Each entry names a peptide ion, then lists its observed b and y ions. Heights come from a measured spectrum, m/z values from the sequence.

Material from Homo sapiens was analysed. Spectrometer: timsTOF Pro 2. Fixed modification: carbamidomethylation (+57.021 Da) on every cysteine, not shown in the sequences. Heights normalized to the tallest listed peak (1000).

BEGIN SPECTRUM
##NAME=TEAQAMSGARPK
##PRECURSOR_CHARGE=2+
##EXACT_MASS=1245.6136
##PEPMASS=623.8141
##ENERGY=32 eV
Product m/z  intensity  Ion
231.098  385  b2
302.135  770  b3
430.193  397  b4
501.230  211  b5
528.325  541  y5
615.357  565  y6
632.271  379  b6
719.303  87  b7
746.398  491  y7
776.324  248  b8
817.435  1000  y8
945.493  335  y9
1016.531  509  y10
END SPECTRUM

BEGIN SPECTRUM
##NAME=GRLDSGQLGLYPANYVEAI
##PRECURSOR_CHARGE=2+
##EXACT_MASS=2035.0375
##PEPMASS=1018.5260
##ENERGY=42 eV
Product m/z  intensity  Ion
332.182  121  y3
442.241  596  b4
594.313  576  y5
708.356  444  y6
714.353  273  b7
827.437  525  b8
876.446  1000  y8
884.458  101  b9
997.543  465  b10
1039.510  232  y9
1152.594  384  y10
1160.606  384  b11
1209.615  283  y11
1257.659  434  b12
1442.739  101  b14
1605.802  586  b15
END SPECTRUM

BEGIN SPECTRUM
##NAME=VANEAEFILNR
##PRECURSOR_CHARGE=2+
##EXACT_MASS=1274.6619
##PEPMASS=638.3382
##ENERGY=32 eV
Product m/z  intensity  Ion
285.156  337  b3
289.162  247  y2
402.246  345  y3
414.198  396  b4
485.235  274  b5
515.330  274  y4
614.278  349  b6
662.398  651  y5
761.346  282  b7
791.441  745  y6
862.478  1000  y7
874.430  196  b8
987.515  43  b9
991.521  420  y8
1101.557  39  b10
1105.564  302  y9
1176.601  251  y10
END SPECTRUM

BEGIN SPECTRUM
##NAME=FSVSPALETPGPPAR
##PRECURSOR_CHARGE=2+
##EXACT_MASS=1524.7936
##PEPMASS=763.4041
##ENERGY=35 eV
Product m/z  intensity  Ion
235.108  833  b2
440.262  513  y4
589.298  1000  b6
594.336  500  y6
695.383  705  y7
702.382  769  b7
824.426  667  y8
831.425  769  b8
932.472  744  b9
937.510  128  y9
1008.547  590  y10
1105.600  397  y11
1183.599  526  b12
1192.632  577  y12
1280.652  359  b13
END SPECTRUM

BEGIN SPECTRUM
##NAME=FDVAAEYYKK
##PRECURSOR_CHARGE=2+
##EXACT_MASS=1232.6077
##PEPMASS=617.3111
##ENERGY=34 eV
Product m/z  intensity  Ion
263.103  396  b2
275.208  507  y2
362.171  201  b3
433.208  340  b4
438.271  174  y3
601.334  549  y4
730.377  438  y5
796.351  375  b7
801.414  562  y6
872.451  1000  y7
971.520  493  y8
1086.547  340  y9
END SPECTRUM

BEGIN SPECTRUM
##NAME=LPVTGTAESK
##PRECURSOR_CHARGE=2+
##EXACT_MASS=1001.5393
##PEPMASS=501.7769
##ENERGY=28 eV
Product m/z  intensity  Ion
234.145  178  y2
310.213  174  b3
363.187  184  y3
411.260  87  b4
434.225  245  y4
468.282  109  b5
535.272  128  y5
592.294  162  y6
640.366  49  b7
693.341  1000  y7
769.409  132  b8
792.410  389  y8
889.463  182  y9
END SPECTRUM

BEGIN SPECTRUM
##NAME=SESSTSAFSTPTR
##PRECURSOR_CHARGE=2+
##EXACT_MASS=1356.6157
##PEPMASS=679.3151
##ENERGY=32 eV
Product m/z  intensity  Ion
217.082  354  b2
304.114  469  b3
373.219  440  y3
474.267  668  y4
492.194  263  b5
561.299  640  y5
579.226  280  b6
650.263  263  b7
708.367  1000  y6
779.405  457  y7
797.331  177  b8
866.437  463  y8
884.363  360  b9
967.484  366  y9
985.411  246  b10
1054.516  292  y10
1141.548  229  y11
1183.511  177  b12
END SPECTRUM

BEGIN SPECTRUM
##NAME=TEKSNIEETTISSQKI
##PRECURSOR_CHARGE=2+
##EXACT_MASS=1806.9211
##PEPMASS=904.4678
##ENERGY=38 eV
Product m/z  intensity  Ion
260.197  723  y2
562.320  1000  y5
673.352  324  b6
776.451  209  y7
877.499  236  y8
1032.484  318  b9
1133.532  182  b10
1135.584  149  y10
1246.616  291  b11
1333.648  223  b12
1362.711  263  y12
1449.743  230  y13
END SPECTRUM